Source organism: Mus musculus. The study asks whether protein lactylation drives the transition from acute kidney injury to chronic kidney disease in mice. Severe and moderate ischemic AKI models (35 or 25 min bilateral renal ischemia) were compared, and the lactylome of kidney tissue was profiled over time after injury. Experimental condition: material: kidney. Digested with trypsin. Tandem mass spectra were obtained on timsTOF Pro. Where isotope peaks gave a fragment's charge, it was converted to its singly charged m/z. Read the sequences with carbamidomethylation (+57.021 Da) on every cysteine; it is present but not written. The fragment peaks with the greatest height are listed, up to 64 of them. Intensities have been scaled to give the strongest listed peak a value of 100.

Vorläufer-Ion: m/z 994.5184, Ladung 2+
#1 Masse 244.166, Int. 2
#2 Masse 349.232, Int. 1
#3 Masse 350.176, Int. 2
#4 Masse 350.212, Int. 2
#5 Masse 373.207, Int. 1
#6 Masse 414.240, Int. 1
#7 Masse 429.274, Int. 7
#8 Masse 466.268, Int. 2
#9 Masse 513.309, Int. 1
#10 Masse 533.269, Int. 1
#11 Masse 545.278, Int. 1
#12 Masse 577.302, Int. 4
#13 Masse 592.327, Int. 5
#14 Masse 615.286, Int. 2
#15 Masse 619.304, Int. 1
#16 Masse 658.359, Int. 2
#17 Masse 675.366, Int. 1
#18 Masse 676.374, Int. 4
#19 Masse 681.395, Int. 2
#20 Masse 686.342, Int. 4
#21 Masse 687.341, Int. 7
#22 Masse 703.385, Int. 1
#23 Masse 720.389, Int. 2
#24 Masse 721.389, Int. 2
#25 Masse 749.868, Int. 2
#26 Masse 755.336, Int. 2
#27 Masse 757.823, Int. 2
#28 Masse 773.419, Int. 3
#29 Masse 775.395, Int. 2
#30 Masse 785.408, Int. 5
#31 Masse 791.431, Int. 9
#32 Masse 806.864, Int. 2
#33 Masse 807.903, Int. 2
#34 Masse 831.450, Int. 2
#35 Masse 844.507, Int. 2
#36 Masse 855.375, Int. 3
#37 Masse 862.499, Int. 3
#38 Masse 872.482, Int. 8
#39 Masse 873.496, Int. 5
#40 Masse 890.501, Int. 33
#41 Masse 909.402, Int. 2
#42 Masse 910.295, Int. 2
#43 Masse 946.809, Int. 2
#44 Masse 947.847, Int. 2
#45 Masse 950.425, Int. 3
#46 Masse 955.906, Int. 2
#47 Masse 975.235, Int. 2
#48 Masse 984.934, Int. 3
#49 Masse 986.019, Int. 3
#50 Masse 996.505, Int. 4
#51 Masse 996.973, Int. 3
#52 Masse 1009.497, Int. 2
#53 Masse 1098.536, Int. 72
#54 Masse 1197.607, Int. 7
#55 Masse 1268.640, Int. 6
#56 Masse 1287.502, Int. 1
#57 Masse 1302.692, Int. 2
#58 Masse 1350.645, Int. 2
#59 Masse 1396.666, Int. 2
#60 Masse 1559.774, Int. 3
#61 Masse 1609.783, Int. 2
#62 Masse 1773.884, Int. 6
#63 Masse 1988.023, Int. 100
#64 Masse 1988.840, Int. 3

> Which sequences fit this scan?
TIK[hydroxyisobutyryl]YQAVPSEVPSEEPK [probable, 90%]

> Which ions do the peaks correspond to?
prec = 1988.023 | y10 = 1098.536 | b7 = 890.501 | b6 = 791.431 | b7-H2O = 872.482 | b3 = 429.274 | y11 = 1197.607 | y15 = 1773.884 | y12 = 1268.640 | y7 = 785.408 | b4 = 592.327 | K[hydroxyisobutyryl]YQA internal = 577.302 | y6 = 686.342 | b6-H2O = 773.419 | y14 = 1559.774 | prec-NH3++ = 986.019 | b11 = 1302.692 | b5 = 720.389 | y2 = 244.166 | y3 = 373.207

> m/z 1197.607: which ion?
m/z 1197.607 corresponds to y11, i.e. the last 11 residues (VPSEVPSEEPK), charge 1+.